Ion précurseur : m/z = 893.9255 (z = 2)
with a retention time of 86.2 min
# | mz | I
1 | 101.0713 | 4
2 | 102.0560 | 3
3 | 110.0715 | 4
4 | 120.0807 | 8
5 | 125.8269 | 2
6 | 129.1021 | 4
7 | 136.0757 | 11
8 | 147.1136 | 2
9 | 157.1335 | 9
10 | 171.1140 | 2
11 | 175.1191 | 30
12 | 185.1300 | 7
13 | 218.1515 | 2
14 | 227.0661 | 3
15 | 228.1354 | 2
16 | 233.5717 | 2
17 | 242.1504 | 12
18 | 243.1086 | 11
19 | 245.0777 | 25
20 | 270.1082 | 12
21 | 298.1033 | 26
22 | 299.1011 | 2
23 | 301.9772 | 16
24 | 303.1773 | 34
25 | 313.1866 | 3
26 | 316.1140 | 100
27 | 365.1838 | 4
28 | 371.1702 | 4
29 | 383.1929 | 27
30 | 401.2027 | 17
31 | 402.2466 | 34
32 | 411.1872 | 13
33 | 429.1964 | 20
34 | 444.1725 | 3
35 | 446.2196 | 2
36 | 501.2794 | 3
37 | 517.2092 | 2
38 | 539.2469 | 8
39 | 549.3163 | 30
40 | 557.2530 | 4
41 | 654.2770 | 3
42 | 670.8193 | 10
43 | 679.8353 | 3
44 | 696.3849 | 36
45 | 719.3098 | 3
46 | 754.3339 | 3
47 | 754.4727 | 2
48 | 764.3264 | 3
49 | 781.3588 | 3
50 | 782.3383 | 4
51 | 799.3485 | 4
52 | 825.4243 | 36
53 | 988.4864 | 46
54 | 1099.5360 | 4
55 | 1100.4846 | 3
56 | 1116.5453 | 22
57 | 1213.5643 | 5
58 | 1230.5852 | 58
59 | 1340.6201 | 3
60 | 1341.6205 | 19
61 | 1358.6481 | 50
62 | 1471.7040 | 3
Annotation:
101.0713 imm. Q
102.0560 a1
120.0807 imm. F
136.0757 imm. Y
157.1335 int. AI-CO
175.1191 y1
185.1300 int. AI
227.0661 b2-H2O
228.1354 int. VQ
242.1504 int. IQ
243.1086 int. QN
245.0777 b2
298.1033 b3-H2O
303.1773 y2
313.1866 int. AIQ
316.1140 b3
371.1702 int. QNQ
401.2027 a4
402.2466 y3
411.1872 b4-H2O
429.1964 b4
539.2469 b5-H2O
549.3163 y4
557.2530 b5
654.2770 b6-NH3
670.8193 y10-H2O²⁺
679.8353 y10²⁺
696.3849 y5
781.3588 b7-H2O
782.3383 b7-NH3
799.3485 b7
825.4243 y6
988.4864 y7
1099.5360 y8-NH3
1116.5453 y8
1213.5643 y9-NH3
1230.5852 y9
1340.6201 y10-H2O
1341.6205 y10-NH3
1358.6481 y10
Peptide: EDAIQNQYEFFVQR (confident)
Calculated mass: 1785.8322 Da | Explained intensity: 87% | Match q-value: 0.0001 | From protein: Two-on-two hemoglobin-3 (GLB3, Q67XG0) | Location: 65-78 | Protein's organism: Arabidopsis thaliana | Precursor neutral mass: 1785.836 Da | Order taken from the database: E1-D2

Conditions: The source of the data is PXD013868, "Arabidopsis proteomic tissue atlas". The sample comes from Arabidopsis thaliana. Conditions of this sample: strain: Columbia-0; genotype: wild type. Enzyme used for proteolysis: trypsin. Measured on Q Exactive HF (HCD).